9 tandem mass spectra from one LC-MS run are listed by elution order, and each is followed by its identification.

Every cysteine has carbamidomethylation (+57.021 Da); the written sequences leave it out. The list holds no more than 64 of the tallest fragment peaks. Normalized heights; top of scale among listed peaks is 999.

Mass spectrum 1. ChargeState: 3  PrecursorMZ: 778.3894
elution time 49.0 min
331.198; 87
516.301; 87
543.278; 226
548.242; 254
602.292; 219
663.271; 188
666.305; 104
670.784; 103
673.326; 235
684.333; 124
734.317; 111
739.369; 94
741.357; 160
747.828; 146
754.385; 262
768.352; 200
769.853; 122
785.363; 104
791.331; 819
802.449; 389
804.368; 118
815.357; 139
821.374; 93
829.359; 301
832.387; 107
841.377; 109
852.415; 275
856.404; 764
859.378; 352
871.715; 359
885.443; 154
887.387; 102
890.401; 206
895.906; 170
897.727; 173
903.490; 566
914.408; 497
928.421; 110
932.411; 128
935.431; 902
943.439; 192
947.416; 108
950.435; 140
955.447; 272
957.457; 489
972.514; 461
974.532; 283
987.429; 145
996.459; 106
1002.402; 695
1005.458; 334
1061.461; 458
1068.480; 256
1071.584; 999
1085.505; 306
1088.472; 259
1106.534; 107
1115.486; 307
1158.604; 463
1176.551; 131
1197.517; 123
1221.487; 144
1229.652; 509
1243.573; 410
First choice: TAEETDETKVASPATGTQQIQK
Assignment confidence: 0.90
Not ruled out: none
Assignments:
802.449	y7
903.490	y8
974.532	y9
1071.584	y10
1158.604	y11
1229.652	y12
987.429	b9-H2O
1085.505	b21-NH3++
Probably mixed in: GREPASCEDLCGGGVGADGGGSDR (3+), giving y6 548.242, y7 663.271, y9 791.331, y10 890.401, y11 947.416, b9 1002.402, y13 1061.461, b10 1115.486

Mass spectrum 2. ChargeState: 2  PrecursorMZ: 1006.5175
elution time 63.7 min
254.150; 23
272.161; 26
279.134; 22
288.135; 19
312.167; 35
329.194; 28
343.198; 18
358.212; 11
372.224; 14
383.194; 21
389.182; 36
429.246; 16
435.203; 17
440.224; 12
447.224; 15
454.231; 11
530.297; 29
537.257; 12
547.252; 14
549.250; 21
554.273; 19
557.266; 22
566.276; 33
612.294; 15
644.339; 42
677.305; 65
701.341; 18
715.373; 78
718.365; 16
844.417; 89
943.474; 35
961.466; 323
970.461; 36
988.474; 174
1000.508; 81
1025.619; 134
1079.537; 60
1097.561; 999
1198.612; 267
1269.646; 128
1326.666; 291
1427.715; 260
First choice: LASLAETGATPGVEANTAGGPK
Assignment confidence: 0.99
Not ruled out: none
Assignments:
358.212	y4
429.246	y5
530.297	y6
644.339	y7
715.373	y8
844.417	y9
1000.508	y11
1097.561	y12
1198.612	y13
1269.646	y14
1326.666	y15
1427.715	y16
272.161	b3
254.150	b3-H2O
343.198	int. ASLA
383.194	int. PGVE
454.231	int. PGVEA

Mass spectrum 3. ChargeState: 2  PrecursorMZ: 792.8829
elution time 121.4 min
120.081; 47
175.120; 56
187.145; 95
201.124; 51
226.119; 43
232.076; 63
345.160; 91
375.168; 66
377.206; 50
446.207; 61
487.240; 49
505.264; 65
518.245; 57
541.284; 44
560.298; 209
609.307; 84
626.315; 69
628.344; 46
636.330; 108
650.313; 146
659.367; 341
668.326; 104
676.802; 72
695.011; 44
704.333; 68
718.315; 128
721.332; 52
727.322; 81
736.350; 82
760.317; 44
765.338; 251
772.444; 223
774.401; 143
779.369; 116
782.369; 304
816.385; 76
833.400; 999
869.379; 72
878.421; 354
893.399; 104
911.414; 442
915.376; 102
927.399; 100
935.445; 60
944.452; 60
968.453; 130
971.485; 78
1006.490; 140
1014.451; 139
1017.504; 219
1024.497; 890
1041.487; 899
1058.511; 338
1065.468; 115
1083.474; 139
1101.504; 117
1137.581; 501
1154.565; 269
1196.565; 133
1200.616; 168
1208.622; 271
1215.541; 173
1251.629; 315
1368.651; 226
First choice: EGFPLYLDNNSSTK
Assignment confidence: 0.90
Not ruled out: none
Assignments:
650.313	y6
765.338	y7
878.421	y8
1041.487	y9
1154.565	y10
1251.629	y11
626.315	y11++
935.445	b8
505.264	int. LYLD
120.081	immonium F

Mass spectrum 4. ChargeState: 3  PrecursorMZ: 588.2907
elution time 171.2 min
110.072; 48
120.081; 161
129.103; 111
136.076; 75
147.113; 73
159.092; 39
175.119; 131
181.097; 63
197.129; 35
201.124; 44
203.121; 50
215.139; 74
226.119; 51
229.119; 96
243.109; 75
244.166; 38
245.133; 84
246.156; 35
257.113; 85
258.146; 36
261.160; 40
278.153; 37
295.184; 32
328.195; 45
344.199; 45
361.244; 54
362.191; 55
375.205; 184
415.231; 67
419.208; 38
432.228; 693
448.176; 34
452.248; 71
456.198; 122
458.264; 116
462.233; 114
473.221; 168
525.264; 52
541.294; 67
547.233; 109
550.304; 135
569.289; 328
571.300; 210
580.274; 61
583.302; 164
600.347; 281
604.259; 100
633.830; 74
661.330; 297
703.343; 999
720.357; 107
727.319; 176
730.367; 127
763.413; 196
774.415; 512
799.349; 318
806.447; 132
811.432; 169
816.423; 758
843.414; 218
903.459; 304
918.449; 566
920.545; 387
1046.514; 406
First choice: VMNQMLTEIDGVGPMK
Assignment confidence: 0.99
Not ruled out: none
Assignments:
147.113	y1
278.153	y2
375.205	y3
432.228	y4
703.343	y7
816.423	y8
1046.514	y10
473.221	b4
604.259	b5
129.103	y1-H2O
571.300	y6-NH3
456.198	b4-NH3
203.121	a2

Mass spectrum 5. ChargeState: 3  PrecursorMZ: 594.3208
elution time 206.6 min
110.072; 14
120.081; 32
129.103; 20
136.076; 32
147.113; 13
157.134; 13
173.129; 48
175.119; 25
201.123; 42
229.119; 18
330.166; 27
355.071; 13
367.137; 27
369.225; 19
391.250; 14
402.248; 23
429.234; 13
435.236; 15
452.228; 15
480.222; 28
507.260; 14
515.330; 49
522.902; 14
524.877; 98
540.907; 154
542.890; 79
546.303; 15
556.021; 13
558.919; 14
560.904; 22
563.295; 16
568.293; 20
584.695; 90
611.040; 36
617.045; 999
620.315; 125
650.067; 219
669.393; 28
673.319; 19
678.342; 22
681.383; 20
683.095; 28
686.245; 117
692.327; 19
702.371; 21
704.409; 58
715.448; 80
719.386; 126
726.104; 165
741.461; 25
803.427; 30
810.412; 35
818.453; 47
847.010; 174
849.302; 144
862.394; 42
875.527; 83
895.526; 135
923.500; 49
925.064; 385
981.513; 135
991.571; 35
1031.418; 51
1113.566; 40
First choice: AIVASNIMYVVGQYPR
Assignment confidence: 0.90
Not ruled out: none
Assignments:
175.119	y1
435.236	y3
563.295	y4
620.315	y5
719.386	y6
818.453	y7
981.513	y8
669.393	b7
157.134	a2
136.076	immonium Y

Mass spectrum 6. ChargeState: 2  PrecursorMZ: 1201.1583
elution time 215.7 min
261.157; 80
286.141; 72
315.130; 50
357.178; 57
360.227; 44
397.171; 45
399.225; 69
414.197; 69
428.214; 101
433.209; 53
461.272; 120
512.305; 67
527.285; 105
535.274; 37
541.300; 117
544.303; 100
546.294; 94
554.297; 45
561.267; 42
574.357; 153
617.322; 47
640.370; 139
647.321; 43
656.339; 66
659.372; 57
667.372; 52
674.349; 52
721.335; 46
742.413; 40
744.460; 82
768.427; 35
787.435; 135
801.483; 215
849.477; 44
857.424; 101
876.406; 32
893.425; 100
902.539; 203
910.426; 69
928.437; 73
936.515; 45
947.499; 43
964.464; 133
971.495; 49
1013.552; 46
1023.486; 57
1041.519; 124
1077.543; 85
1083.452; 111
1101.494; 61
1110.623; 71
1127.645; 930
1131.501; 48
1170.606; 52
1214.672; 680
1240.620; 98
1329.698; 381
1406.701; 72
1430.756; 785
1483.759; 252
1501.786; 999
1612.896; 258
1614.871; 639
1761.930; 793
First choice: ILQDAVFLATDSPQTGGILTVNK
Assignment confidence: 0.99
Not ruled out: none
Assignments:
261.157	y2
360.227	y3
461.272	y4
574.357	y5
744.460	y7
801.483	y8
902.539	y9
1127.645	y11
1214.672	y12
1329.698	y13
1430.756	y14
1501.786	y15
1614.871	y16
1761.930	y17
541.300	b5
640.370	b6
787.435	b7
1013.552	y10-NH3
1110.623	y11-NH3
656.339	y13-H2O++
1483.759	y15-H2O
1170.606	b11-NH3
286.141	int. DAV
315.130	int. QDA
357.178	int. LQD
414.197	int. QDAV
428.214	int. LQDA
433.209	int. DAVF
554.297	int. PQTGGI

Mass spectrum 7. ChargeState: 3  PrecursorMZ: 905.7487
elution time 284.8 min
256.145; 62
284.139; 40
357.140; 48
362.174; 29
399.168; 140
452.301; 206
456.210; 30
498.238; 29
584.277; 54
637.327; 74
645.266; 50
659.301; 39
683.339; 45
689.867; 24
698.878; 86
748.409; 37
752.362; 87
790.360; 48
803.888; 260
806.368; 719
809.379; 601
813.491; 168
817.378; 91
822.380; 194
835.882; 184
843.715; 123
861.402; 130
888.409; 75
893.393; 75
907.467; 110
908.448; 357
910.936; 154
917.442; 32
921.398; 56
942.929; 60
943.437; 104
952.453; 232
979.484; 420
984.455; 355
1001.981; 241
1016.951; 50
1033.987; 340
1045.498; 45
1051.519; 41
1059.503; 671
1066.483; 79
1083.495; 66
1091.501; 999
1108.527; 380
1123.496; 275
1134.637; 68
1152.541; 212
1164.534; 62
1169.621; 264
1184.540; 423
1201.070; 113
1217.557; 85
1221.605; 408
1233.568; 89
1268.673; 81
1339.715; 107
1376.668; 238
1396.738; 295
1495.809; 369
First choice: SVPWDVM[Oxidation]VDM[Oxidation]FLWRDPEEFER
Assignment confidence: 0.90
Not ruled out: none
Assignments:
806.368	y6
921.398	y7
1376.668	y10
835.882	y12++
893.393	y13++
942.929	y14++
1123.496	y17++
843.715	y19+++
803.888	y12-CH4SO++
861.402	y13-CH4SO++
910.936	y14-CH4SO++
1091.501	y17-CH4SO++
943.437	y14++ iso1
Probably mixed in: KPLLPYTPGSDVAGVIEAVGDNASAFK (3+), giving y6 637.327, y8 809.379, b7 813.491, y9 908.448, y10 979.484, y11 1108.527, b11 1169.621, y12 1221.605, b13 1339.715, b14 1396.738, b15 1495.809

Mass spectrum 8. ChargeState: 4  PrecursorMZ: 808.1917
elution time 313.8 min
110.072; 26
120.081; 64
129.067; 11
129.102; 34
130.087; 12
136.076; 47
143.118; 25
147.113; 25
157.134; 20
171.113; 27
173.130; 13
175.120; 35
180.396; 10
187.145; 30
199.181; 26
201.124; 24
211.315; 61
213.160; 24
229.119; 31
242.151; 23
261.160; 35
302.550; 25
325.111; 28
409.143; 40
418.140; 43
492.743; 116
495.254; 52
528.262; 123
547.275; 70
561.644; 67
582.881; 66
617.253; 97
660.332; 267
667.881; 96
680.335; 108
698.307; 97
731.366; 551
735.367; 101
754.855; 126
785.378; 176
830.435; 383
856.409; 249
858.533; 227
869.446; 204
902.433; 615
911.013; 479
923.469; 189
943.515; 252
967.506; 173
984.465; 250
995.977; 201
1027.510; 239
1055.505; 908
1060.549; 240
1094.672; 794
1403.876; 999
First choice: ERVEGVDAAGAVAALCQEPLVHVSLLSGIIR
Assignment confidence: 0.90
Not ruled out: none
Assignments:
175.120	y1
858.533	y8
1094.672	y10
1403.876	y13
911.013	y16++
785.378	b7
856.409	b8
984.465	b10
492.743	b10++
1055.505	b11
528.262	b11++
129.067	int. AG
143.118	int. AV-CO
171.113	int. AV
173.130	int. SL-CO
201.124	int. SL
213.160	int. LV
229.119	int. VE
242.151	int. AVA
418.140	int. CQE
110.072	immonium H

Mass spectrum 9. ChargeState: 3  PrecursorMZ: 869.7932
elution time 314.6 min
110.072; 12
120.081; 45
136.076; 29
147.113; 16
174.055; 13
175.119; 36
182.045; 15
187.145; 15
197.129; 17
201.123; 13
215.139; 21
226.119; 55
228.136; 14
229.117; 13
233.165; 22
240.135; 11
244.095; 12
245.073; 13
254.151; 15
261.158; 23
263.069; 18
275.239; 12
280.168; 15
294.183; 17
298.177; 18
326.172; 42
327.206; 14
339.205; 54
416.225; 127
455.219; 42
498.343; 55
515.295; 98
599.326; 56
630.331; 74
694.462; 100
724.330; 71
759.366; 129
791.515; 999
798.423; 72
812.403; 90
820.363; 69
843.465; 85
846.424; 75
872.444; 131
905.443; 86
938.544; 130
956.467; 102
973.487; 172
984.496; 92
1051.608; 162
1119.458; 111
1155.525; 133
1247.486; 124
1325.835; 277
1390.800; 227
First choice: DM[Oxidation]PLDEFSPAVPQLLM[Oxidation]PPVPILR
Assignment confidence: 0.90
Not ruled out: none
Assignments:
175.119	y1
498.343	y4
694.462	y6
791.515	y7
938.544	y8
263.069	b2
1119.458	b10
1325.835	y12-CH4SO
294.183	int. PPV
326.172	int. PLD
339.205	int. PQL
599.326	int. PQLLM[Oxidation]
120.081	immonium F

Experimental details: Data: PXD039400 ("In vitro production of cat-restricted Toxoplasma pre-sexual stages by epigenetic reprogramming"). Species listed for the study: Homo sapiens and Toxoplasma gondii RH. Conditions of this sample: strain: RH AP2XII-1 mAID / AP2XI-2 mAID; material: infected human foreskin fibroblast cells; genotype: AP2XII-1 and AP2XI-2 conditional double knockdown (auxin-inducible degron); treatment: indole-3-acetic acid (AP2 depletion); time: 48 h; medium: DMEM with 10% fetal bovine serum. The digest was prepared with trypsin. The data come from Q Exactive HF.